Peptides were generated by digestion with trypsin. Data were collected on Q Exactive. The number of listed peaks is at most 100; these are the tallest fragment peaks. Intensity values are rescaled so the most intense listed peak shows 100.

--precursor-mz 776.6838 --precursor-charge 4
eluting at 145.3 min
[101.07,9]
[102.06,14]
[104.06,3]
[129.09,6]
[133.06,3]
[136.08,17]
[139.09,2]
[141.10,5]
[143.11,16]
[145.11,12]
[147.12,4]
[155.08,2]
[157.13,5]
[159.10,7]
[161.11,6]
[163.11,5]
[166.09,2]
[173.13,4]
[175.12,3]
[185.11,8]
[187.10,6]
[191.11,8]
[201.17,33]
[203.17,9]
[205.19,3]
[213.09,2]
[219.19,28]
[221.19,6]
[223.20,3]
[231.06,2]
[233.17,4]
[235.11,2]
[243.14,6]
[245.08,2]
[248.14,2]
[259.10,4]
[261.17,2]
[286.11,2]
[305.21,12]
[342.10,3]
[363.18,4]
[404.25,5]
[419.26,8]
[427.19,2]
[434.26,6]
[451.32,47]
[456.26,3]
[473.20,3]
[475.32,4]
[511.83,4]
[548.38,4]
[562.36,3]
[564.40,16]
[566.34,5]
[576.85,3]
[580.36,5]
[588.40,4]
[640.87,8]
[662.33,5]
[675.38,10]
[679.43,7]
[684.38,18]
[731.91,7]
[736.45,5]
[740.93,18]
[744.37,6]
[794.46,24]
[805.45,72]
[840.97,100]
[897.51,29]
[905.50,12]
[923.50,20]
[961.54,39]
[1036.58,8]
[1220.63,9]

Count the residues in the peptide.
Its length is 19 residues.

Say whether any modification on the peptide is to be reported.
Yes. Modification(s): an iTRAQ 8-plex tag on the N-terminus, an iTRAQ 8-plex tag on K2 and an iTRAQ 8-plex tag on K19.

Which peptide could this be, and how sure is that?
[iTRAQ8plex]-EK[iTRAQ8plex]GVEESLEALQFLENDLK[iTRAQ8plex], probability 0.99

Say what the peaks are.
{"b(10) 2+": 840.97, "b(9) 2+": 805.45, "y(1)": 451.32, "b(12) 2+": 961.54, "b(11) 2+": 897.51, "b(7) 2+": 684.38, "b(8) 2+": 740.93, "y(2)": 564.40, "whole tag": 305.21, "b(7)-H2O 2+": 675.38, "b(6) 2+": 640.87, "y(3)": 679.43, "int(LE)": 243.14, "b(1)": 434.26, "b(4) 2+": 511.83}

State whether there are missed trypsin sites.
Yes; the enzyme missed 1, after K2.

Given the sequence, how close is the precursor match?
theoretical_mz=776.6877; error=-5.0 ppm.

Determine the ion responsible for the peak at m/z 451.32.
The ion y(1) gives the peak at m/z 451.32; it corresponds to the last residue (K), charge 1+.